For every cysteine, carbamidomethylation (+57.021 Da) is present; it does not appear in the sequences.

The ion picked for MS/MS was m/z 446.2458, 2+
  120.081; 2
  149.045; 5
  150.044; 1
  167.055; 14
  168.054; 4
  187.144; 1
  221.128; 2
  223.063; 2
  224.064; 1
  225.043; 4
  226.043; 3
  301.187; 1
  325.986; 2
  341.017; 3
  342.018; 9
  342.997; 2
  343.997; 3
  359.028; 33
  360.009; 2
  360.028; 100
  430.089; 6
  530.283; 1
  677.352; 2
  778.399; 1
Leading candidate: LTFAHFR (probable, 90%)
Calculated mass: 890.4763 Da
Precursor mass error: +0.9 ppm
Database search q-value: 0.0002
Protein match: Cytoskeleton assembly control protein (A0A0F7SEG5)
Precursor neutral mass: 890.477 Da
Fragment ions:
  120.081; 2 imm(F)
  149.045; 5 unassigned
  150.044; 1 unassigned
  167.055; 14 unassigned
  168.054; 4 unassigned
  187.144; 1 a2
  221.128; 2 unassigned
  223.063; 2 unassigned
  224.064; 1 unassigned
  225.043; 4 unassigned
  226.043; 3 unassigned
  301.187; 1 unassigned
  325.986; 2 unassigned
  341.017; 3 unassigned
  342.018; 9 unassigned
  342.997; 2 unassigned
  343.997; 3 unassigned
  359.028; 33 unassigned
  360.009; 2 unassigned
  360.028; 100 unassigned
  430.089; 6 unassigned
  530.283; 1 y4
  677.352; 2 y5
  778.399; 1 y6

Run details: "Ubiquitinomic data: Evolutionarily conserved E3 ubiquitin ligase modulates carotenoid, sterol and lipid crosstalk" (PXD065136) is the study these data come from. This sample is of Phaffia rhodozyma origin. Sample details: strain: CBS 6938; genotype: wild type; material: cells; time: 12 h culture; extract: K-ε-GG ubiquitin remnant peptide enrichment. Enzymatic digestion was performed using trypsin. Spectra were acquired by HCD fragmentation; the instrument was Q Exactive HF-X.